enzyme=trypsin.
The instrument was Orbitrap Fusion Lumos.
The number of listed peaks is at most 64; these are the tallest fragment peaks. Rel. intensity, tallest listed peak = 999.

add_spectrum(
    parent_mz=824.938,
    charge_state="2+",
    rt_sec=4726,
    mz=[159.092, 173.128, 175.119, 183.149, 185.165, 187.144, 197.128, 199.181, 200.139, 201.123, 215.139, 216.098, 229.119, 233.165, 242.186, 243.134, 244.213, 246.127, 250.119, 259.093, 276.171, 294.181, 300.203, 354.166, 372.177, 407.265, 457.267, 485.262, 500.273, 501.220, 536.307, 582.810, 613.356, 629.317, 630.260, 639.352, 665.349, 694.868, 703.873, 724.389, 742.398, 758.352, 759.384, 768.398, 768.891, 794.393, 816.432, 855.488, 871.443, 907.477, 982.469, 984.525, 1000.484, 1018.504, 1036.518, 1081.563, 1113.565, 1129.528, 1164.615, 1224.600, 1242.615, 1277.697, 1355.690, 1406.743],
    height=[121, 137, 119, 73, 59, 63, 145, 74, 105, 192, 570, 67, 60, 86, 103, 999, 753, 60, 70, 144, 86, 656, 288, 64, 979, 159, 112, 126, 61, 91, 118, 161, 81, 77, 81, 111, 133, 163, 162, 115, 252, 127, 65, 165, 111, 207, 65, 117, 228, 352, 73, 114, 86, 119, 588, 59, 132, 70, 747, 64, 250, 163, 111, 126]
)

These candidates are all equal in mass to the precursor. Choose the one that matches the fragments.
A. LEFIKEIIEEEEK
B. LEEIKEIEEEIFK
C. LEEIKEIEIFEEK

Choice B, LEEIKEIEEEIFK.

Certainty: 99%
Identified fragments: a2 (215.139), int. IK (242.186), b2 (243.134), int. EE (259.093), y2-H2O (276.171), y2 (294.181), b3-H2O (354.166), b3 (372.177), y3 (407.265), a4 (457.267), b4 (485.262), int. EEIK (500.273), int. EIEE (501.220), y4 (536.307), y9 2+ (582.810), b5 (613.356), y10 2+ (639.352), y5 (665.349), y11-H2O 2+ (694.868), y11 2+ (703.873), b6-H2O (724.389), b6 (742.398), y12-H2O 2+ (759.384), y12 2+ (768.398), y6 (794.393), prec-NH3 2+ (816.432), b7 (855.488), y7 (907.477), b8 (984.525), y8-H2O (1018.504), y8 (1036.518), b9 (1113.565), y9 (1164.615), b10-H2O (1224.600), b10 (1242.615), y10 (1277.697), b11 (1355.690), y11 (1406.743)